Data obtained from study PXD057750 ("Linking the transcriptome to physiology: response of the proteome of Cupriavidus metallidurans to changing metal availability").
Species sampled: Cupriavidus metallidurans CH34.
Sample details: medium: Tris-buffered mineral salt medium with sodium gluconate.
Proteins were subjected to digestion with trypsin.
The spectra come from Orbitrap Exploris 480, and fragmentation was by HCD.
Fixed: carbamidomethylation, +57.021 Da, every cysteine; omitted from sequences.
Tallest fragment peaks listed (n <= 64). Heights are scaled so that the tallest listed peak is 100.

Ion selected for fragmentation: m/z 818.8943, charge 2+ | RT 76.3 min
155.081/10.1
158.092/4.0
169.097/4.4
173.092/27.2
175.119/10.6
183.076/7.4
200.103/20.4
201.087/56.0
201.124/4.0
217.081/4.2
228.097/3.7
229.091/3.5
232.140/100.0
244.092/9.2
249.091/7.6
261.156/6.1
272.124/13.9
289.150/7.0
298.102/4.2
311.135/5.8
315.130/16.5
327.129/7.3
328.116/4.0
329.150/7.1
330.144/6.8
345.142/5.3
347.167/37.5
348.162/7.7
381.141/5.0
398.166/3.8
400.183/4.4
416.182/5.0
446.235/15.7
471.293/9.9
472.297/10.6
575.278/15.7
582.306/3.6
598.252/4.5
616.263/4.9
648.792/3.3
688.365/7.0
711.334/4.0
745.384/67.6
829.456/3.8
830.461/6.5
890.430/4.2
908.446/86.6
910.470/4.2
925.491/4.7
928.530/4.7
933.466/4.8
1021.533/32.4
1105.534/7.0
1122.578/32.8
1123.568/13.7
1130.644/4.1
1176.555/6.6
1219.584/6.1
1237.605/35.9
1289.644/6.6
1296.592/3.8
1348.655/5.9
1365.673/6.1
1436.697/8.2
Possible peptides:
* AEAQDTLYGLEVN[Deamidated]GR: very high, 99%
Elemental formula: C69H109N19O27 | Calculated monoisotopic mass: 1635.7740 Da | Mass error: +0.0 ppm | Backbone bonds with an ion: 13 of 14 | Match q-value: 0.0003 | Protein's organism: Cupriavidus metallidurans | Residues the ladder does not order: A1-E2
Marked peaks:
m/z 175.119: y1
m/z 232.140: y2
m/z 347.167: y3
m/z 446.235: y4
m/z 575.278: y5
m/z 688.365: y6
m/z 745.384: y7
m/z 908.446: y8
m/z 1021.533: y9
m/z 1122.578: y10
m/z 1237.605: y11
m/z 1365.673: y12
m/z 1436.697: y13
m/z 201.087: b2
m/z 272.124: b3
m/z 400.183: b4
m/z 616.263: b6
m/z 158.092: y1-NH3
m/z 330.144: y3-NH3
m/z 890.430: y8-H2O
m/z 1219.584: y11-H2O
m/z 183.076: b2-H2O
m/z 598.252: b6-H2O
m/z 711.334: b7-H2O
m/z 173.092: a2
m/z 200.103: AQ internal
m/z 217.081: DT internal
m/z 244.092: QD internal
m/z 315.130: AQD internal
m/z 327.129: QDT-H2O internal
m/z 345.142: QDT internal